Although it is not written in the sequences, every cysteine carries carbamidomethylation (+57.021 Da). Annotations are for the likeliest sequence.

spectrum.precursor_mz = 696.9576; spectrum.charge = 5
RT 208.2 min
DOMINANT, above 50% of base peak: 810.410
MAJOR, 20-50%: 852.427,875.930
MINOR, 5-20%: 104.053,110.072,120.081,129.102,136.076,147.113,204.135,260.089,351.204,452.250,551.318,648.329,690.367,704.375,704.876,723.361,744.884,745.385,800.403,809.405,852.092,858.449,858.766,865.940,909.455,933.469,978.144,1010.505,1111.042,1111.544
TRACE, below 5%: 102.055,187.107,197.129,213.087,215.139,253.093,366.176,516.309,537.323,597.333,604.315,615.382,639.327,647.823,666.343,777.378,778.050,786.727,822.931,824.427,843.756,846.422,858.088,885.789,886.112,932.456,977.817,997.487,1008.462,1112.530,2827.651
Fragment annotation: 147.113 y1 +K, 204.135 y2 +G, 351.204 y3 +F, 452.250 y4 +T, 551.318 y5 +V, 666.343 y6 +D, 723.361 y7 +G, 810.410 y8 +S, 909.455 y9 +V, 1010.505 y10 +T, 744.884 y14^2+, 809.405 y15^2+ +E, 865.940 y16^2+ +L, 604.315 b9^2+, 647.823 b10^2+ +S, 704.375 b11^2+ +I, 875.930 b14^2+ +PDM, 932.456 b15^2+ +L, 1111.042 b18^2+ +ELD, 786.727 b19^3+ +H, 824.427 b20^3+ +L, 858.088 b21^3+ +T, 129.102 y1-H2O, 187.107 y2-NH3, 648.329 y6-H2O, 800.403 y15-H2O^2+, 639.327 b10-NH3^2+, 197.129 internal LT-H2O, 213.087 internal PD, 215.139 internal LT, 253.093 internal DH, 260.089 internal SGD, 366.176 internal LDH, 102.055 E immonium, 104.053 M immonium, 110.072 H immonium, 120.081 F immonium, 136.076 Y immonium, 704.876 b11^2+ iso1, 745.385 y14^2+ iso1, 1111.544 b18^2+ iso1
Ranked matches:
- VQDYLRRFESIPDMLELDHLTVSGDVTFGK: very high
Elemental formula: C155H242N40O49S
Intensity explained: 76%
Backbone bonds with an ion: 18 of 29
From protein: UTP--glucose-1-phosphate uridylyltransferase (UGP2, Q16851)
Protein's organism: Homo sapiens
Precursor neutral mass: 3479.752 Da
Residues whose order the peaks leave open: V1-E9, P12-M14, L17-D18

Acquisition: In terms of species, the sample is from Homo sapiens. The sample: method: Q Exactive, LC-MS/MS. Cleavage enzyme: trypsin. Which fragmentation method? HCD.